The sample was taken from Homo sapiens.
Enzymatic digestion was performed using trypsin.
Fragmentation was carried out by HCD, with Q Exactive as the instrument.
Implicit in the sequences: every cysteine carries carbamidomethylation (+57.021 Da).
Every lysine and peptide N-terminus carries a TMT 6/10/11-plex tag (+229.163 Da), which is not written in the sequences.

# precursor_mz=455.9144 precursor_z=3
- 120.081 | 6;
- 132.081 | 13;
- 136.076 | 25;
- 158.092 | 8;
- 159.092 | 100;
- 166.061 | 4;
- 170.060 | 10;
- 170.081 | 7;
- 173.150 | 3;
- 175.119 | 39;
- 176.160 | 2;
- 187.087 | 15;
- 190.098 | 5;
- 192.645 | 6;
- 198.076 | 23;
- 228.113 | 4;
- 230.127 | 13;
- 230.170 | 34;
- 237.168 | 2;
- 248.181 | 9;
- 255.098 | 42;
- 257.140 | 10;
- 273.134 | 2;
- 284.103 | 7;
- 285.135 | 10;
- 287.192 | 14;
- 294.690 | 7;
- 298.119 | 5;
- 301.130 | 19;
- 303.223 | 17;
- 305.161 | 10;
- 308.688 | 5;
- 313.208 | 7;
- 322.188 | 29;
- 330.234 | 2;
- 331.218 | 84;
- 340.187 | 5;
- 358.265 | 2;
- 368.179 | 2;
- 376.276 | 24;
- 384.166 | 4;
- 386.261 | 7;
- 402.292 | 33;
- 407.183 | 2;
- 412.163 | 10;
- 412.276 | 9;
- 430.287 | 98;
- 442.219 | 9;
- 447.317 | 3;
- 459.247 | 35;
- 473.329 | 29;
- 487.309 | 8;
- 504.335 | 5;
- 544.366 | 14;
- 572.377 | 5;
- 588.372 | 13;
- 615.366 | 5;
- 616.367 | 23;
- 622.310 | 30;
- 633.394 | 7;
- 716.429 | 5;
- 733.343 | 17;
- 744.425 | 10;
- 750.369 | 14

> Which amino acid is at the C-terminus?
Arginine, R.

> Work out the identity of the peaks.
175.119,y1 +R
322.188,y2 +F
459.247,y3 +H
230.127,y3^2+
622.310,y4 +Y
750.369,y5 +Q
331.218,b1 +T
430.287,b2 +V
616.367,b3 +W
744.425,b4 +Q
158.092,y1-NH3
305.161,y2-NH3
442.219,y3-NH3
733.343,y5-NH3
412.276,b2-H2O
303.223,a1
402.292,a2
588.372,a3
716.429,a4
257.140,internal-HF-CO
273.134,internal-YH-CO
285.135,internal-HF
301.130,internal-YH
120.081,immonium F
136.076,immonium Y
159.092,immonium W
230.170,whole tag

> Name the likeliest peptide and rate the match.
TVWQYHFR, probability 99%

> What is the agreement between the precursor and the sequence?
Using the theoretical m/z of 455.9137, one obtains an error of +1.6 ppm.

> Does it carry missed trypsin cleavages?
No missed sites.

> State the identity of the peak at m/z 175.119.
m/z 175.119 is assigned as y1, that is, the last residue (R), charge 1+.